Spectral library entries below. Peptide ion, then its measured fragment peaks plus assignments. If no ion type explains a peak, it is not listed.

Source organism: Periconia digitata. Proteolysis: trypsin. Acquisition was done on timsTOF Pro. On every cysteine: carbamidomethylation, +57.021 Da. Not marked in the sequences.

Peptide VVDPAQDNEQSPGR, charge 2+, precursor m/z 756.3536
314.17: 19 b(3); 329.19: 24 y(3); 416.22: 26 y(4); 482.25: 10 b(5); 544.28: 14 y(5); 610.31: 15 b(6); 673.32: 11 y(6); 725.35: 10 b(7); 787.37: 30 y(7); 902.39: 57 y(8)
968.41: 11 b(9); 1030.45: 40 y(9); 1096.50: 16 b(10); 1101.48: 20 y(10); 1180.54: 16 y(11)-18; 1183.51: 16 b(11); 1198.54: 522 y(11); 1313.57: 344 y(12); 1511.69: 999 precursor
Chance of being right: 99%

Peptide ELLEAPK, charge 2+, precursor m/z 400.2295
215.14: 83 a(2); 244.17: 295 y(2); 315.20: 214 y(3); 338.20: 43 b(3)-18; 426.23: 340 y(4)-18; 444.24: 578 y(4); 467.24: 71 b(4)-18; 557.32: 999 y(5); 670.41: 80 y(6)
Chance of being right: 99%

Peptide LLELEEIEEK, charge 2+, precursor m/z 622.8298
356.22: 26 b(3); 387.18: 23 y(3)-18; 405.20: 36 y(3); 469.30: 29 b(4); 501.22: 37 internal ELEE; 518.28: 27 y(4); 557.28: 21 y(9)-18^2; 629.30: 39 y(5)-18; 647.32: 131 y(5); 727.38: 43 b(6)
758.35: 34 y(6)-18; 776.36: 417 y(6); 889.45: 446 y(7); 1000.48: 125 y(8)-18; 1018.49: 999 y(8); 1131.57: 144 y(9)
Chance of being right: 99%

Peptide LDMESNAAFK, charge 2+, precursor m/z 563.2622
365.21: 97 y(3); 436.25: 23 y(4); 449.21: 106 y(8)^2; 489.20: 101 b(4); 637.32: 336 y(6); 766.37: 643 y(7); 879.40: 200 y(8)-18; 897.41: 999 y(8); 1012.43: 349 y(9)
Chance of being right: 99%